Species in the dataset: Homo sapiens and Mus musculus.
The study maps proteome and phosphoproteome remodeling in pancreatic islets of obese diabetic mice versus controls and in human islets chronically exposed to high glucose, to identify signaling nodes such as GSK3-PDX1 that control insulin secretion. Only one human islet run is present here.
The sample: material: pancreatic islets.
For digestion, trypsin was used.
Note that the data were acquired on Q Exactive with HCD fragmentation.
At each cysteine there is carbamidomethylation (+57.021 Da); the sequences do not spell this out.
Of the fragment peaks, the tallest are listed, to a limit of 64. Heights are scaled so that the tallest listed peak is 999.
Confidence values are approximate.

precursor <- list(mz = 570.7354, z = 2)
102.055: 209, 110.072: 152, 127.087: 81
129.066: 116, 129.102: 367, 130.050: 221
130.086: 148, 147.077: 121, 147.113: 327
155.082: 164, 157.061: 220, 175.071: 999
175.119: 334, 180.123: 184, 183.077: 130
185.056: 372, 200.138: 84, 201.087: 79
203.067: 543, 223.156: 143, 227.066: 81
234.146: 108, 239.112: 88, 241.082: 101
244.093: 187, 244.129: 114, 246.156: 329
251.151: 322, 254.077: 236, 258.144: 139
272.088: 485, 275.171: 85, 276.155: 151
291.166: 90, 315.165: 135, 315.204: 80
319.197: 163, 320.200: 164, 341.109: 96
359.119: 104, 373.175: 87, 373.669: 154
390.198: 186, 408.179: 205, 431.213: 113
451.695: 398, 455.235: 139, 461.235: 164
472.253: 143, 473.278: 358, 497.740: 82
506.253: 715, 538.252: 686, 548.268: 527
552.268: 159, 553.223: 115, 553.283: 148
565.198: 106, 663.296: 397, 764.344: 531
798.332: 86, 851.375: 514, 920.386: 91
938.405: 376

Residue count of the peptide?
11 residues in total.

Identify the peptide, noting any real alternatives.
* DSSSTDSANEK (confidence 99%)

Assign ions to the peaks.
[(102.055, "immonium E"), (129.102, "y1-H2O"), (130.086, "y1-NH3"), (147.113, "y1"), (175.071, "a2"), (185.056, "b2-H2O"), (203.067, "b2"), (244.093, "int. NE"), (258.144, "y2-H2O"), (272.088, "b3-H2O"), (276.155, "y2"), (359.119, "b4-H2O"), (373.175, "y3-NH3"), (373.669, "y7-H2O^2+"), (390.198, "y3"), (461.235, "y4"), (548.268, "y5"), (663.296, "y6"), (764.344, "y7"), (851.375, "y8"), (920.386, "y9-H2O"), (938.405, "y9")]